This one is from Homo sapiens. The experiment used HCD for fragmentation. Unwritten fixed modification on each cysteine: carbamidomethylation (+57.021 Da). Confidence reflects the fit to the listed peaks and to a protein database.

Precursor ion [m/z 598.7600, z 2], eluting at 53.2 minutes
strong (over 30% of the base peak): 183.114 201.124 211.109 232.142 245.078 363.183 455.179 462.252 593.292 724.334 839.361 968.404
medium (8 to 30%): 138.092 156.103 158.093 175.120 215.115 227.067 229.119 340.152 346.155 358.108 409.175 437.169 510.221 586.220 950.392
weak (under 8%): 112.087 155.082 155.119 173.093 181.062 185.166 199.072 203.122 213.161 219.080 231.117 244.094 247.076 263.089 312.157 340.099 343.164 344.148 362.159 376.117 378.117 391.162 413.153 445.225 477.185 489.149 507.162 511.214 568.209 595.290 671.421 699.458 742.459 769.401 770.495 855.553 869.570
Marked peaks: imm(R-NH3) = 112.087, y1-NH3 = 158.093, y1 = 175.120, a2 = 201.124, internal MV-CO = 203.122, b2-H2O = 211.109, y2-NH3 = 215.115, internal DM-CO = 219.080, internal ED-H2O = 227.067, b2 = 229.119, internal MV = 231.117, y2 = 232.142, internal ED = 245.078, internal DM = 247.076, internal MM = 263.089, b3-H2O = 340.152, internal VED = 344.148, y3-NH3 = 346.155, internal EDM-H2O = 358.108, internal MMV = 362.159, y3 = 363.183, internal EDM = 376.117, internal DMM = 378.117, y4-NH3 = 445.225, b4-H2O = 455.179, y4 = 462.252, internal DMMV = 477.185, internal EDMM = 507.162, b5-H2O = 586.220, y5 = 593.292, y6 = 724.334, y7 = 839.361, y8-H2O = 950.392, y8 = 968.404
Leading candidate: EVEDMMVMGR (secure)
Calculated mass: 1195.5036 Da
Precursor error: +1.6 ppm
Matched intensity: 79%
Neutral mass: 1195.505 Da
Stretches of unproven order: E1-V2